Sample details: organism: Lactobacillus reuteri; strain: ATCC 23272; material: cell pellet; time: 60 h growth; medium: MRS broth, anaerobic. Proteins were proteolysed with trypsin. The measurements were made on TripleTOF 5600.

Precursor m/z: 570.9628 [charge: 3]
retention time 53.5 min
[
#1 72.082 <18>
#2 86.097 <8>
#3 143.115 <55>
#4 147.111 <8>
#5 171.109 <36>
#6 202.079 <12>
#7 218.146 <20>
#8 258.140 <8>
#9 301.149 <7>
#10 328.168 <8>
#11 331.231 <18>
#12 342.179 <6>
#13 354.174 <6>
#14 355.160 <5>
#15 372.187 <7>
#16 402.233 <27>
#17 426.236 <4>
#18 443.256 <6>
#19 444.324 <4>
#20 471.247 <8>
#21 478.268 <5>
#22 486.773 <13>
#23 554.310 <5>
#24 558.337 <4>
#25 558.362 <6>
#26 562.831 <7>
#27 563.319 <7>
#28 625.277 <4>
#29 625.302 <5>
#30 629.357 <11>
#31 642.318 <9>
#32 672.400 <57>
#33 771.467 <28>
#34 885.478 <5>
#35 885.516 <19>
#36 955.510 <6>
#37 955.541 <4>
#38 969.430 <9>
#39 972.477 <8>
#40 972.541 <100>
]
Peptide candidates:
1. GRNPQTGEEINIPASK (prob. 90%)
Mods: none | Chemical formula: C71H119N23O26 | Share of listed intensity explained: 12% | Bond coverage: 5 of 15 | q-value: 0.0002 | Protein match: DNA-binding protein HU (Lreu_0765, A5VJK5) | Organism: Limosilactobacillus reuteri | Precursor neutral mass: 1709.867 Da | Order not shown by the fragments: G1-N3, P4-E9, N11-I12, P13-S15
Peak assignments:
imm(L/I): 86.097
y1: 147.111
b3: 328.168
y4: 402.233
y6: 629.357
b9: 969.430
Likely co-fragmented peptide: AVSNVNNIIAK, 2+, precursor 571.83. Ions: b2 171.109, y2 218.146, b3 258.140, y3 331.231, b4 372.187, b5 471.247, y5 558.362, y6 672.400, y7 771.467, y8 885.516, y9 972.541